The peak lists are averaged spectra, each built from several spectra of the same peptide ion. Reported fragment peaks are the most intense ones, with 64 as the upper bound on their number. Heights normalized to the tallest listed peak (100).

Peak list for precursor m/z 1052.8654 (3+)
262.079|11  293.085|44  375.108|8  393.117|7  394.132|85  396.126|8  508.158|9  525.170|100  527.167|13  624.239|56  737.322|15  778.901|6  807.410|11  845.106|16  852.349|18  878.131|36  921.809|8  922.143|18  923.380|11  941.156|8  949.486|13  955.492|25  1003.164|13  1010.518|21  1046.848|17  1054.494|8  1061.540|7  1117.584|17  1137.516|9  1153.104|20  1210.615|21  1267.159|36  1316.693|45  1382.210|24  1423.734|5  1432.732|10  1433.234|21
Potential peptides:
1. SLGALNTHLASNTYLVGHAVTLADIVMTC[Carbamidomethyl]N, 0.90
Mods: carbamidomethylation on C29; Monoisotopic mass: 3155.5744 Da; Explained intensity: 76%; Cleavages seen: 9 of 29
Matched peaks: 262.08 internal-TC[Carbamidomethyl], 293.09 y2, 375.11 internal-MTC[Carbamidomethyl]-18, 393.12 internal-MTC[Carbamidomethyl], 394.13 y3, 525.17 y4, 624.24 y5, 737.32 y6, 778.90 b15^2, 852.35 y7, 923.38 y8, 1010.52 b20^2, 1046.85 prec-18^3, 1117.58 b22^2, 1137.52 y10, 1153.10 b23^2, 1210.62 b24^2, 1267.16 b25^2, 1316.69 b26^2, 1382.21 b27^2, 1423.73 b28-18^2, 1432.73 b28^2, 1433.23 b28^2 iso1

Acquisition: The material is from Zea mays. The method of fragmentation was CID.